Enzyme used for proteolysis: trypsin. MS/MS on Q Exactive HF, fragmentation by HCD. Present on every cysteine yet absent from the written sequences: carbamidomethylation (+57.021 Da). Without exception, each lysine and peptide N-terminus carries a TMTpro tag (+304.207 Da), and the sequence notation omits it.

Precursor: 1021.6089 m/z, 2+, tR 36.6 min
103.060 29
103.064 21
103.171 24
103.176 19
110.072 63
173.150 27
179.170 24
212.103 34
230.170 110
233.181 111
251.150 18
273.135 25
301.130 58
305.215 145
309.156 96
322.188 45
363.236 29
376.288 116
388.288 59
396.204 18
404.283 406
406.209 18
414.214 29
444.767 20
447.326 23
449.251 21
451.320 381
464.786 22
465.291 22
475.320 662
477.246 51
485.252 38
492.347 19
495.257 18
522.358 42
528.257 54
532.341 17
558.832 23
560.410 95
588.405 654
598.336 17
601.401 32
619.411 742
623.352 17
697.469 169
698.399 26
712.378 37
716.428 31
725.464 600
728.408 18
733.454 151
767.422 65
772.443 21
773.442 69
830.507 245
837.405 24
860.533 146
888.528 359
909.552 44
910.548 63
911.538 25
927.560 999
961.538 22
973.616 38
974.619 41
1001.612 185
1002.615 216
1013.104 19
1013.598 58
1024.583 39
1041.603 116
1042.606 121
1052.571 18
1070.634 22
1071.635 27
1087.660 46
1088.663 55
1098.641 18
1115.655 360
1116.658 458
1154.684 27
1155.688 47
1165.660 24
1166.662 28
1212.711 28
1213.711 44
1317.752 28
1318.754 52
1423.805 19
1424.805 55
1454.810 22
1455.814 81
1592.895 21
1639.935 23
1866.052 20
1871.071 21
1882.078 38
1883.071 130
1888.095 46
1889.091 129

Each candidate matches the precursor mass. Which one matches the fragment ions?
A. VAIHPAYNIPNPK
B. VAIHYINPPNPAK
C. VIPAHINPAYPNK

Answer: B

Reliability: 0.99
Annotated peaks: {"110.072": "imm. H", "212.103": "int NP", "251.150": "int IH", "273.135": "int HY-CO", "301.130": "int HY", "305.215": "cleaved tag", "309.156": "int NPP", "322.188": "int AIH", "376.288": "a1+", "404.283": "b1+", "406.209": "int PPNP", "414.214": "int IHY", "447.326": "a2+", "451.320": "y1+", "475.320": "b2+", "477.246": "int PPNPA", "485.252": "int AIHY", "522.358": "y2+", "528.257": "int HYIN", "560.410": "a3+", "588.405": "b3+", "601.401": "y3-H2O+", "619.411": "y3+", "697.469": "a4+", "716.428": "y4-NH3+", "725.464": "b4+", "733.454": "y4+", "830.507": "y5+", "860.533": "a5+", "888.528": "b5+", "927.560": "y6+", "973.616": "a6+", "974.619": "a6+ iso1", "1001.612": "b6+", "1002.615": "b6+ iso1", "1024.583": "y7-NH3+", "1041.603": "y7+", "1042.606": "y7+ iso1", "1087.660": "a7+", "1088.663": "a7+ iso1", "1115.655": "b7+", "1116.658": "b7+ iso1", "1154.684": "y8+", "1212.711": "b8+", "1317.752": "y9+", "1423.805": "b10+", "1454.810": "y10+"}